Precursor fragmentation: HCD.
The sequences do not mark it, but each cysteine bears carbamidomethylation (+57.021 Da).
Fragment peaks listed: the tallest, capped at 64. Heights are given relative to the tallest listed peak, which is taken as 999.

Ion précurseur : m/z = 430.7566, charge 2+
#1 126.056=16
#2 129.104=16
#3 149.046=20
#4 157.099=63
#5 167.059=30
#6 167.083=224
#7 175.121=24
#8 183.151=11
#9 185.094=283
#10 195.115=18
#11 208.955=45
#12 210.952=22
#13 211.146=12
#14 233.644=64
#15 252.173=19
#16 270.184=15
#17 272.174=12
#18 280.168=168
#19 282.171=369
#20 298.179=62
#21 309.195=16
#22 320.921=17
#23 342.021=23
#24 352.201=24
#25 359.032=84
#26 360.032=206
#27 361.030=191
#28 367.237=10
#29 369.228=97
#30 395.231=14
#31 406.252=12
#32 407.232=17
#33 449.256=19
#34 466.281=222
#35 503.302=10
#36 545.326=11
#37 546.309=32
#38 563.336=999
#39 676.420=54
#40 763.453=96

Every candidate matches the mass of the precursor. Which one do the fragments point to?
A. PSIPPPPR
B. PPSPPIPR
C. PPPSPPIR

It is A, PSIPPPPR.

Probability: 0.99
Matched peaks:
m/z 157.10: a2
m/z 167.08: b2-H2O
m/z 175.12: y1
m/z 183.15: IP-CO internal
m/z 185.09: b2
m/z 195.12: PP internal
m/z 211.15: IP internal
m/z 233.64: y4++
m/z 270.18: a3
m/z 272.17: y2
m/z 280.17: b3-H2O
m/z 282.17: y5++
m/z 298.18: b3
m/z 352.20: y3-NH3
m/z 367.24: a4
m/z 369.23: y3
m/z 395.23: b4
m/z 449.26: y4-NH3
m/z 466.28: y4
m/z 546.31: y5-NH3
m/z 563.34: y5
m/z 676.42: y6
m/z 763.45: y7